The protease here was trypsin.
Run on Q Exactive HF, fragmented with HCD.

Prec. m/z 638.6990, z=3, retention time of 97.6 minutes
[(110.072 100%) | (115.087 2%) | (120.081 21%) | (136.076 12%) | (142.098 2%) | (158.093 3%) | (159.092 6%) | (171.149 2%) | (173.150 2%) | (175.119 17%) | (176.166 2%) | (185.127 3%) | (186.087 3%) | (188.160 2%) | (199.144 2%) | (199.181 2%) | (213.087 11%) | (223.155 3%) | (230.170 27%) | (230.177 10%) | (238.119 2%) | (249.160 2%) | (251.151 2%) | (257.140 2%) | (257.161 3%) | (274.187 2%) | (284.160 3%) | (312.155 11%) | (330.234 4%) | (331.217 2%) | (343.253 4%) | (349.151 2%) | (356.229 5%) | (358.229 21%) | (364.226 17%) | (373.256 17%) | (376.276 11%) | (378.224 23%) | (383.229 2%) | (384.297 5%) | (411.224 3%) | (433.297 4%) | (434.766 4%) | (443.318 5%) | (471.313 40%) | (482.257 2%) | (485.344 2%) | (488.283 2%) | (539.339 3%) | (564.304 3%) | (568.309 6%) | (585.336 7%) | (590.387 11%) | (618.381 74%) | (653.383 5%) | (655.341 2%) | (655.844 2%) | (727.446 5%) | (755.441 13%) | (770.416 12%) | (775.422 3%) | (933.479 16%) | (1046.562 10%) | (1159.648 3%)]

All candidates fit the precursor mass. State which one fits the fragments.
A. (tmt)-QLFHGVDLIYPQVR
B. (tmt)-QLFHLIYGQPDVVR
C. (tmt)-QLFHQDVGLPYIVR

(tmt)-QLFHLIYGQPDVVR, option B. The b and y ion matches total 8 for A, 15 for B and 8 for C.

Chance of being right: 99%
Peak assignments:
- 110.072: imm(H)
- 120.081: imm(F)
- 136.076: imm(Y)
- 158.093: y1-NH3
- 171.149: internal VV-CO
- 175.119: y1
- 186.087: internal GQ
- 199.144: internal VV
- 213.087: internal PD
- 223.155: internal HL-CO
- 230.170: cleaved tag
- 251.151: internal HL
- 257.161: y2-NH3
- 274.187: y2
- 312.155: internal PDV
- 330.234: a1
- 349.151: internal YGQ
- 356.229: y3-NH3
- 358.229: b1
- 373.256: y3
- 378.224: b4++
- 411.224: internal PDVV
- 434.766: b5++
- 443.318: a2
- 471.313: b2
- 488.283: y4
- 568.309: y5-NH3
- 585.336: y5
- 590.387: a3
- 618.381: b3
- 727.446: a4
- 755.441: b4
- 770.416: y7
- 933.479: y8
- 1046.562: y9
- 1159.648: y10